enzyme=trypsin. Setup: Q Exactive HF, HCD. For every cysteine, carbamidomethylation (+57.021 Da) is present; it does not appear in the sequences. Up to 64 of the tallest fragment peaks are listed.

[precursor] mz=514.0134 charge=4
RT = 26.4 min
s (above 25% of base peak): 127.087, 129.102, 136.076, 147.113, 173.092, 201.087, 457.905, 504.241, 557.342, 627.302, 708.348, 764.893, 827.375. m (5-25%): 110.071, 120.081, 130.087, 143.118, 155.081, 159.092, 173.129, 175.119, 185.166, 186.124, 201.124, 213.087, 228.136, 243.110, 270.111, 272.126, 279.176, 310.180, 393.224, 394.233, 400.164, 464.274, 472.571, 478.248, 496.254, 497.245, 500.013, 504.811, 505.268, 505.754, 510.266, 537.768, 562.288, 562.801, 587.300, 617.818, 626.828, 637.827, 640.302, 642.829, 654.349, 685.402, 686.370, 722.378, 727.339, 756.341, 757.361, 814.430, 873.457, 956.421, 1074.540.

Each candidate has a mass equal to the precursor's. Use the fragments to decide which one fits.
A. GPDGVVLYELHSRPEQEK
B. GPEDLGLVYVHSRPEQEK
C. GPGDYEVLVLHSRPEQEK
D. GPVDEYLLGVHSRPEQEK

GPDGVVLYELHSRPEQEK, candidate A. Matched b and y ions per candidate: 12 for A, 5 for B, 5 for C and 5 for D.

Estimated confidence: almost certain, 99%
Fragment matches:
m/z 110.071: imm(H)
m/z 127.087: a2
m/z 129.102: y1-H2O
m/z 130.087: y1-NH3
m/z 136.076: imm(Y)
m/z 147.113: y1
m/z 155.081: b2
m/z 270.111: b3
m/z 472.571: y11³⁺
m/z 497.245: y8-NH3²⁺
m/z 505.268: int(VLYE)
m/z 505.754: y8²⁺
m/z 510.266: y12³⁺
m/z 562.288: y9²⁺
m/z 617.818: y10-H2O²⁺
m/z 626.828: y10²⁺
m/z 708.348: y11²⁺
m/z 764.893: y12²⁺
m/z 814.430: y13²⁺
m/z 873.457: y7
Probably mixed in: AEAEMWYK [z=2] - b2 201.087, b3 272.126, y2 310.180, y3 496.254, y4 627.302, y5 756.341, y6 827.375, y7 956.421